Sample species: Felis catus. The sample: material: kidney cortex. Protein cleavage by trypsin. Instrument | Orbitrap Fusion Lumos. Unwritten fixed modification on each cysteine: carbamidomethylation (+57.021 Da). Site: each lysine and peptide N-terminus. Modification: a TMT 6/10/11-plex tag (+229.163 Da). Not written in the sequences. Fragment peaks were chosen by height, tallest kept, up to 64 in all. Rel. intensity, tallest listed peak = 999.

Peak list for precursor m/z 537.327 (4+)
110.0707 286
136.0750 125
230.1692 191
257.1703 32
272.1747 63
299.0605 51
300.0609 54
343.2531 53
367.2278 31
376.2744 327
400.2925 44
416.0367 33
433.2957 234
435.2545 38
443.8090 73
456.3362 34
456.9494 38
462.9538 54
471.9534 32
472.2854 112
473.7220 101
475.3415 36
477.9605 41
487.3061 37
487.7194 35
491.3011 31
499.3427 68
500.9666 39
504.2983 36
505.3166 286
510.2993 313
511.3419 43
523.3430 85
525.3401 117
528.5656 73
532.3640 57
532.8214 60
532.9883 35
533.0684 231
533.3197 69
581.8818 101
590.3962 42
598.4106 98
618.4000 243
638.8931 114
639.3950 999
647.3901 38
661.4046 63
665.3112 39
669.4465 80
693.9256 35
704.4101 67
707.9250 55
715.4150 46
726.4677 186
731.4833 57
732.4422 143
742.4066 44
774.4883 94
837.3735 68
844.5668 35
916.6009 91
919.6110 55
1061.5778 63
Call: KLVSYLDHNLEK 0.99
Explained intensity: 59%
Taxon: Felis catus
Observed mass: 2145.279 Da
Residues the ladder does not order: K1-V3
Fragment assignments: 376.2744 = y1 +K; 505.3166 = y2 +E; 618.4000 = y3 +L; 732.4422 = y4 +N; 435.2545 = y5^2+ +H; 400.2925 = b3^2+ +KLV; 443.8090 = b4^2+ +S; 525.3401 = b5^2+ +Y; 581.8818 = b6^2+ +L; 639.3950 = b7^2+ +D; 707.9250 = b8^2+ +H; 472.2854 = b8^3+; 510.2993 = b9^3+ +N; 487.3061 = y2-18; 715.4150 = y4-17; 532.8214 = prec-18^4+; 533.0684 = prec-17^4+; 110.0707 = H immonium; 136.0750 = Y immonium; 230.1692 = cleaved tag; 533.3197 = prec-17^4+ isotope